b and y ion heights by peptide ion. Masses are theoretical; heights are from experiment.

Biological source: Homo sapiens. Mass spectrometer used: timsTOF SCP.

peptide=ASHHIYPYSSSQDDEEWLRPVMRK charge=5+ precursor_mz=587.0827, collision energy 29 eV
296.135 101 b3
303.214 730 y2
433.194 629 b4
485.233 685 b8^2
543.324 977 y8^2
630.376 786 y5
709.342 999 b6
729.880 629 y11^2
787.393 707 y12^2

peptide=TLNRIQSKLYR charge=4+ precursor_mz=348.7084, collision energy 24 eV
338.182 152 y2
451.266 372 y3
471.280 931 b8^2
485.283 999 b4
579.361 728 y4
589.344 965 y9^2
598.367 305 b5
666.393 880 y5

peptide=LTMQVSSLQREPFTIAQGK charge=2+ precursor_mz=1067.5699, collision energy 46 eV
204.134 661 y2
346.180 702 b3
403.230 878 y4
516.314 823 y5
617.362 135 y6
660.339 283 b6
990.525 999 y9
1274.685 270 y11